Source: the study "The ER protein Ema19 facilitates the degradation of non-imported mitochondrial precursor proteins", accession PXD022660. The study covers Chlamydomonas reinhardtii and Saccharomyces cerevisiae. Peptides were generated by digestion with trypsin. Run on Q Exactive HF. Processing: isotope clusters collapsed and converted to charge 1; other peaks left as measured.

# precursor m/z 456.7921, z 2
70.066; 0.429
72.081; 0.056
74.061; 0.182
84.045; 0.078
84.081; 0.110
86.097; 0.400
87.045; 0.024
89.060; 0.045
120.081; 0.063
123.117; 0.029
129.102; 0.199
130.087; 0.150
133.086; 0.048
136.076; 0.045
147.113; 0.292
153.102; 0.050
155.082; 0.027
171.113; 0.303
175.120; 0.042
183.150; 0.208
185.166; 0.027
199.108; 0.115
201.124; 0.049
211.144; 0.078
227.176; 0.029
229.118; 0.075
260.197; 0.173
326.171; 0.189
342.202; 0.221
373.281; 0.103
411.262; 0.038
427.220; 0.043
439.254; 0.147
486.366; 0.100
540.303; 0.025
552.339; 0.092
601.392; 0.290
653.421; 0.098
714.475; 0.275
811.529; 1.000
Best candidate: TPLDILLK
Reliability: 99%
PTMs: none
Calculated monoisotopic mass: 911.5692 Da
Mass error: +0.5 ppm
Cleavages seen: 7 of 7
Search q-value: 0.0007
Peak assignments: 811.529 is y7; 70.066 is immonium P; 86.097 is immonium L/I; 171.113 is a2; 147.113 is y1; 601.392 is y5; 714.475 is y6; 342.202 is int(LDI); 183.150 is int(PL-CO); 129.102 is y1-H2O; 326.171 is int(PLD); 74.061 is a1; 260.197 is y2; 130.087 is y1-NH3; 439.254 is int(PLDI); 199.108 is b2; 84.081 is immonium K-NH3; 373.281 is y3; 486.366 is y4; 552.339 is int(PLDIL); 211.144 is int(PL); 229.118 is int(LD); 201.124 is int(LD-CO); 427.220 is b4; 227.176 is int(IL); 540.303 is b5